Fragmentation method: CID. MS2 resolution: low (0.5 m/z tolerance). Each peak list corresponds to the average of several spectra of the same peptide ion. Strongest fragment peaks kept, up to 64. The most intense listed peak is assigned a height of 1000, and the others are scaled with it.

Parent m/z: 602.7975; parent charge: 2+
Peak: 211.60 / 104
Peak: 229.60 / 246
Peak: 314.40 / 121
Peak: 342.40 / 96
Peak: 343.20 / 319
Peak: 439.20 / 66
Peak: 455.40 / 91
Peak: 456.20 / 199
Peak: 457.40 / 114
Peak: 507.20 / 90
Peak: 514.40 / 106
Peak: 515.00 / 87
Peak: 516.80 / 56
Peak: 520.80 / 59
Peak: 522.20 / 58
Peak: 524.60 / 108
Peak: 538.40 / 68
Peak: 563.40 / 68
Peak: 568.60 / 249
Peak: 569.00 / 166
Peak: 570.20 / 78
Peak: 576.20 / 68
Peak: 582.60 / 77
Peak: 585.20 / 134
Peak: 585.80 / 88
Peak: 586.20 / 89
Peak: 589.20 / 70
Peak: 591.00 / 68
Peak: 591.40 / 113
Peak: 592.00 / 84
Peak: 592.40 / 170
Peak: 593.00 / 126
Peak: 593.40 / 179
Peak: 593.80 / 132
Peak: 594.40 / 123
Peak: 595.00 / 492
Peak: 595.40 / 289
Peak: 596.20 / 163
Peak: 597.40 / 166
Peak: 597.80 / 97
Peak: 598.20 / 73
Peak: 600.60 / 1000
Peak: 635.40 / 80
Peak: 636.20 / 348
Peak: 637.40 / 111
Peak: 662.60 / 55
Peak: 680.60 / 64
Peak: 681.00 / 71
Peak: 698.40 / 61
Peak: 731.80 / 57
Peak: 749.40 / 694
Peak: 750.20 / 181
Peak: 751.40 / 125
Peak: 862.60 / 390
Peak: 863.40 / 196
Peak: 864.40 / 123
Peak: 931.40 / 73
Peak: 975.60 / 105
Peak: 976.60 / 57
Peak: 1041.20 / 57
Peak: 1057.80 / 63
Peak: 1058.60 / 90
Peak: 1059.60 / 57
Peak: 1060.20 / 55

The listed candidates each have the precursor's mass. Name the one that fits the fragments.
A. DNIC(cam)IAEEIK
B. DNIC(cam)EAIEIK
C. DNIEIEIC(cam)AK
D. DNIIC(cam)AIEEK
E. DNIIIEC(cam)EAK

Result: E, DNIIIEC(cam)EAK. Matched b and y ions by option: 6 for A, 5 for B, 6 for C, 8 for D and 11 for E.

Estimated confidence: secure
Annotated peaks: 343.20 -> b3 | 439.20 -> b4-NH3 | 456.20 -> b4 | 507.20 -> y4 | 593.80 -> precursor-H2O^2 | 636.20 -> y5 | 698.40 -> b6 | 749.40 -> y6 | 862.60 -> y7 | 863.40 -> y7 iso1 | 975.60 -> y8 | 976.60 -> y8 iso1 | 1058.60 -> b9 | 1059.60 -> b9 iso1